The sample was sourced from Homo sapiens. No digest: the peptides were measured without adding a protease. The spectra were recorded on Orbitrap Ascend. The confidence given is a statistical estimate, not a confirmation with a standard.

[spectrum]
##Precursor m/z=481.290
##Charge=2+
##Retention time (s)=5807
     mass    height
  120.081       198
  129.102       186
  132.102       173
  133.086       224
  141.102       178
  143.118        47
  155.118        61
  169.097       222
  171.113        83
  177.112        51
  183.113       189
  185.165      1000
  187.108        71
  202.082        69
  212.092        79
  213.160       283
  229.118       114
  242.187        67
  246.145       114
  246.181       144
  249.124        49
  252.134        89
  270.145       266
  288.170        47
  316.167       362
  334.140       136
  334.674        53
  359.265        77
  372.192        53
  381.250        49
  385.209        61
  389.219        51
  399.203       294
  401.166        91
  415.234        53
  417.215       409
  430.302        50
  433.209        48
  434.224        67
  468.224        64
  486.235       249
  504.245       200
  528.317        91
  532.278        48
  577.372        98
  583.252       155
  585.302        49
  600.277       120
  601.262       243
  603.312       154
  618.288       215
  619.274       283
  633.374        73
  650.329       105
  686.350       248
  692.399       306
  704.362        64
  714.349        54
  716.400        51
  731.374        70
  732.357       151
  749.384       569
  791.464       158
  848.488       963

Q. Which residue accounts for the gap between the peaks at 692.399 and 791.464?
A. Difference 99.065, in line with valine (V) (residue mass 99.068).

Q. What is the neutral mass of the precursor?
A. The m/z less the proton mass (1.00728), all multiplied by 2, is 960.565 Da.

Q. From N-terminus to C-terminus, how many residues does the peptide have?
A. Peptide length = 9 residues.

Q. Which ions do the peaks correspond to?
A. 246.18 y(2) +KV, 359.27 y(3) +L, 430.30 y(4) +A, 577.37 y(5) +F, 692.40 y(6) +D, 791.46 y(7) +V, 848.49 y(8) +G, 171.11 b(2) +IG, 385.21 b(4) +VD, 532.28 b(5) +F, 603.31 b(6) +A, 716.40 b(7) +L, 585.30 b(6)-H2O, 143.12 a(2), 242.19 a(3), 334.14 internal DFA, 433.21 internal VDFA, 120.08 immonium F

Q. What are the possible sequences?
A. IGVDFALKV (99%)

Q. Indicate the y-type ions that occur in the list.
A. y2, y3, y4, y5, y6, y7 and y8.

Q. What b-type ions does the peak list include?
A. b2, b4, b5, b6 and b7.